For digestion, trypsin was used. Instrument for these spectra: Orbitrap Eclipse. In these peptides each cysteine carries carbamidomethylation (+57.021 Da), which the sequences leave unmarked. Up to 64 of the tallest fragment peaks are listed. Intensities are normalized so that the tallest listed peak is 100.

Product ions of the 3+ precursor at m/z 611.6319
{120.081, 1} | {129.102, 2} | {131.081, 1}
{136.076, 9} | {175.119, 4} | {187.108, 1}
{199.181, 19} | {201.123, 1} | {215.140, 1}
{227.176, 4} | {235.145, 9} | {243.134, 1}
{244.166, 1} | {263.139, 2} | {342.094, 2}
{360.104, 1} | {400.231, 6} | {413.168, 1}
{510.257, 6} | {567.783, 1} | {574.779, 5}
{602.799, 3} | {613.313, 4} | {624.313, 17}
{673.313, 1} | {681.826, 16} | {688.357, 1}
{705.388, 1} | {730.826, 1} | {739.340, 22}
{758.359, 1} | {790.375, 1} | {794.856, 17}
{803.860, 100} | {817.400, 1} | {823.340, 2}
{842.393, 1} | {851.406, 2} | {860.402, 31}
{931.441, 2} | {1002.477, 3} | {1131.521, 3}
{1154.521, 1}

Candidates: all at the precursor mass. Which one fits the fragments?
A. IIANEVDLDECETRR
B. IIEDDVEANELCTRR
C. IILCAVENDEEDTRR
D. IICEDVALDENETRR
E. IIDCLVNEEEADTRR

Choice B, IIEDDVEANELCTRR. Matched b and y ion counts: 4 for A, 10 for B, 4 for C, 4 for D and 4 for E.

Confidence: very high, 99%
Labelled peaks:
| m/z | ion |
|---|---|
| 175.119 | y1 |
| 705.388 | y5 |
| 510.257 | y8 2+ |
| 574.779 | y9 2+ |
| 624.313 | y10 2+ |
| 681.826 | y11 2+ |
| 739.340 | y12 2+ |
| 803.860 | y13 2+ |
| 860.402 | y14 2+ |
| 227.176 | b2 |
| 688.357 | y5-NH3 |
| 817.400 | y6-NH3 |
| 931.441 | y7-NH3 |
| 1002.477 | y8-NH3 |
| 1131.521 | y9-NH3 |
| 673.313 | y11-NH3 2+ |
| 730.826 | y12-NH3 2+ |
| 794.856 | y13-H2O 2+ |
| 199.181 | a2 |
| 215.140 | int(IE-CO) |
| 243.134 | int(IE) |
| 342.094 | int(EDD-H2O) |
| 360.104 | int(EDD) |